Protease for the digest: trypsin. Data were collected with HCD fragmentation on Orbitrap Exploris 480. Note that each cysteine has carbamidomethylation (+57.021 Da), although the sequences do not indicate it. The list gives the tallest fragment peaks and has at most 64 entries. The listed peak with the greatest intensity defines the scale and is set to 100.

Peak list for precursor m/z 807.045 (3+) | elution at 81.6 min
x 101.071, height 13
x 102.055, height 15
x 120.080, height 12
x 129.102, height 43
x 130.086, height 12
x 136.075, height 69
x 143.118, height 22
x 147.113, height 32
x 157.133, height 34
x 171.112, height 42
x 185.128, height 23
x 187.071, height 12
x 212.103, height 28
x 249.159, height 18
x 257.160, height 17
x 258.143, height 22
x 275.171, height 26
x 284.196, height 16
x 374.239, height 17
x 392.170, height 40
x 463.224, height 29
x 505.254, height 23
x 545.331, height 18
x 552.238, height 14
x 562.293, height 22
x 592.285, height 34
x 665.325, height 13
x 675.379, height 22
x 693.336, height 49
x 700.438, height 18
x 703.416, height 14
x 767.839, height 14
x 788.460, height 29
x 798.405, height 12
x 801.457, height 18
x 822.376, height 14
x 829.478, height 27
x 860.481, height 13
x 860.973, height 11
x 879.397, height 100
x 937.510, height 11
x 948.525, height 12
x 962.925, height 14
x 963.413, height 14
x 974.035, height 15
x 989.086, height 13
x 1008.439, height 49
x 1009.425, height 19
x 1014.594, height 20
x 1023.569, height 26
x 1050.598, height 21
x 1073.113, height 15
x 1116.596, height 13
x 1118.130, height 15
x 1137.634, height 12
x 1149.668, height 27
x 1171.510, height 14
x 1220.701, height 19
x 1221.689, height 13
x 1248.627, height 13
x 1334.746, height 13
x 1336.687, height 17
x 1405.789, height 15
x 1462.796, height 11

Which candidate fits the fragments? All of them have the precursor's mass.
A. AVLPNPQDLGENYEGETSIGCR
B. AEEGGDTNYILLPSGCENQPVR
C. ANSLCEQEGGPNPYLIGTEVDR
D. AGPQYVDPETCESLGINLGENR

Best fit: A
Tally of matched b and y ions: 13 for A, 0 for B, 0 for C and 0 for D.

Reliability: secure
Fragment ions:
101.071 → immonium Q
102.055 → immonium E
136.075 → immonium Y
143.118 → a(2)
171.112 → b(2)
258.143 → SIG internal
284.196 → b(3)
392.170 → y(3)
505.254 → y(4)
552.238 → PNPQD internal
592.285 → y(5)
665.325 → PNPQDL internal
693.336 → y(6)
822.376 → y(7)
879.397 → y(8)
948.525 → b(9)
962.925 → y(17)++
1008.439 → y(9)
1171.510 → y(10)
1248.627 → b(12)
Likely also present: AIEEPLRQIVANAGKEGAVVVQK (3+, m/z 807.13): y(1) 147.113, b(2) 185.128, y(2) 275.171, y(3) 374.239, y(7) 700.438, y(8) 829.478, b(8) 937.510, y(10) 1014.594, b(9) 1050.598, b(10) 1149.668, b(11) 1220.701, b(12) 1334.746, b(14) 1462.796